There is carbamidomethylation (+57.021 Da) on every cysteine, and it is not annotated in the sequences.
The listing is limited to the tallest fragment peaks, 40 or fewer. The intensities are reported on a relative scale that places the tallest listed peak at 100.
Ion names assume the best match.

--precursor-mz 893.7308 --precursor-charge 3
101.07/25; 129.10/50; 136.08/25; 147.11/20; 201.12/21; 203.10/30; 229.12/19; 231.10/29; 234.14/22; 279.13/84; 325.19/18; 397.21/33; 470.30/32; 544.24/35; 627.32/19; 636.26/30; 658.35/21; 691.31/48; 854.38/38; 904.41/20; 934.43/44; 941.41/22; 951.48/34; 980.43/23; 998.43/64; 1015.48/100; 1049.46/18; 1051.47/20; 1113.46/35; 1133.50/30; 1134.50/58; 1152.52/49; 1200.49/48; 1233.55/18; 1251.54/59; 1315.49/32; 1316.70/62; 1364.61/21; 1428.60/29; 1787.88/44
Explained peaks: 101.07 (Q immonium), 129.10 (y1-H2O), 136.08 (Y immonium), 147.11 (y1), 201.12 (int TV), 203.10 (a2), 229.12 (int LD), 231.10 (b2), 234.14 (y2), 397.21 (y3), 544.24 (y4), 627.32 (y5-CH4SO), 636.26 (b5), 691.31 (y5), 854.38 (y6), 934.43 (y8-CH4SO), 941.41 (y7), 980.43 (b8), 998.43 (y8), 1049.46 (y9-CH4SO), 1051.47 (b9), 1113.46 (y9), 1134.50 (b10-H2O), 1152.52 (b10), 1200.49 (y10), 1428.60 (y12)
Candidate: TEQNYKN[+0.9840]TATVLDSDGSYFM[+15.9949]YSK
Reliability: 75%
Could also be: TEQN[+0.9840]YKNTATVLDSDGSYFM[+15.9949]YSK [15%]
The fragments leave the site open.
Measured neutral mass: 2678.171 Da

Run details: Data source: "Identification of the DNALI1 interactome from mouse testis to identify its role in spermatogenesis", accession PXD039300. The sample under study is from Mus musculus. Conditions of this sample: material: testis; genotype: wild type; treatment: anti-DNALI1 immunoprecipitation; extract: anti-DNALI1 immunoprecipitate; method: Orbitrap Fusion HCD DDA. Protease: trypsin. The software merged each recognised isotope cluster into one peak at charge 1.